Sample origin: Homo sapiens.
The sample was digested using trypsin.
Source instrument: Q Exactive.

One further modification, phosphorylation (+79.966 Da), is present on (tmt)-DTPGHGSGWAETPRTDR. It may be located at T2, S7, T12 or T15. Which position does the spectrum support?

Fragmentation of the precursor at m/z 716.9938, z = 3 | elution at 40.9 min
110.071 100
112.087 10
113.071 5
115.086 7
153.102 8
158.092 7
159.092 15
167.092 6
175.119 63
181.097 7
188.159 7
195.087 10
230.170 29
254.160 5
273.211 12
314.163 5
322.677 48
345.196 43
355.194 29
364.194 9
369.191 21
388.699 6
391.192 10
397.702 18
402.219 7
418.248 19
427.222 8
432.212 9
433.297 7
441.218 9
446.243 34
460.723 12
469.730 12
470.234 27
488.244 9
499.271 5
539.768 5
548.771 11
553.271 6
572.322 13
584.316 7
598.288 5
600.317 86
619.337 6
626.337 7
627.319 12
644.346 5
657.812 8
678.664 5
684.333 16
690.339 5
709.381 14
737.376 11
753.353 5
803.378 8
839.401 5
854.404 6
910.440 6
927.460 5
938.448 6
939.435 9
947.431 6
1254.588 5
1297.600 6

It sits on T12: (tmt)-DTPGHGSGWAET(ph)PRTDR. The observation of y5++ at 322.677, y3 at 391.192 and y5 at 644.346 is consistent with T12 and inconsistent with T15. The evidence from b7++ at 441.218, b8++ at 469.730 and b8 at 938.448 fits T12 and not S7. Ion(s) b5++ at 369.191, b2 at 446.243 and b4 at 600.317: match for T12, no match for T2.

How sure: high, 99%
Ions assigned:
immonium H: 110.071
immonium R-NH3: 112.087
y1-NH3: 158.092
immonium W: 159.092
internal GH-CO: 167.092
y1: 175.119
internal GH: 195.087
cleaved tag: 230.170
internal PR: 254.160
y5-NH3++: 314.163
y5++: 322.677
b1: 345.196
y6-H3PO4++: 364.194
b5++: 369.191
b6-H2O++: 388.699
y3: 391.192
b6++: 397.702
a2: 418.248
b7-H2O++: 432.212
b7++: 441.218
b2: 446.243
b8-H2O++: 460.723
b8++: 469.730
internal PRTD: 470.234
a4: 572.322
b10++: 598.288
b4: 600.317
y5-H2O: 626.337
y5-NH3: 627.319
y5: 644.346
y12-H3PO4++: 657.812
precursor-H3PO4+++: 684.333
a5: 709.381
b5: 737.376
y15-H3PO4++: 803.378
y8-H3PO4: 927.460
b8: 938.448